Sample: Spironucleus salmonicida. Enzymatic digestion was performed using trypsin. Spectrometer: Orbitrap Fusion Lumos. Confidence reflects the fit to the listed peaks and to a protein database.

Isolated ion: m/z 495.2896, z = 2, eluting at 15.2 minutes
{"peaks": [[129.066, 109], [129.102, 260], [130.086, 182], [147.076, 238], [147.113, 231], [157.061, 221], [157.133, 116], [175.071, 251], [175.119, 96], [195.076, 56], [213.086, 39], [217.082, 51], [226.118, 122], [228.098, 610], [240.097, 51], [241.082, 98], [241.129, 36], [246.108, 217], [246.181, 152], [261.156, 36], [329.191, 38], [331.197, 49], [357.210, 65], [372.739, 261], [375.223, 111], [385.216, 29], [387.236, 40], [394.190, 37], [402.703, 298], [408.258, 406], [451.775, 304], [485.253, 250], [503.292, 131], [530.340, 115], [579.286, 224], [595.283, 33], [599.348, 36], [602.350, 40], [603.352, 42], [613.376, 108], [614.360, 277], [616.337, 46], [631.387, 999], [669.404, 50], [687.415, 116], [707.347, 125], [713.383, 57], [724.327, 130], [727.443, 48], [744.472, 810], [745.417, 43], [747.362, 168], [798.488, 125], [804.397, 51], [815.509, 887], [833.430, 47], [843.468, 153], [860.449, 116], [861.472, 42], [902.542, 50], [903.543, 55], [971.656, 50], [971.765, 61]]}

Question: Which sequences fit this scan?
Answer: SSAITRLNK
Confidence: high

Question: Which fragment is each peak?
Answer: y1 +K = 147.11; y2 +N = 261.16; y4 +RL = 530.34; y5 +T = 631.39; y6 +I = 744.47; y6++ = 372.74; y7 +A = 815.51; y7++ = 408.26; y8 +S = 902.54; y8++ = 451.78; b2 +SS = 175.07; b3 +A = 246.11; b6 +ITR = 616.34; b8 +LN = 843.47; y1-H2O = 129.10; y1-NH3 = 130.09; y3-NH3 = 357.21; y5-H2O = 613.38; y5-NH3 = 614.36; y6-NH3 = 727.44; y7-NH3 = 798.49; b2-H2O = 157.06; b3-H2O = 228.10; a2 = 147.08; y8 13C = 903.54

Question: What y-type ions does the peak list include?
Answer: y1, y2, y4, y5, y6, y7 and y8.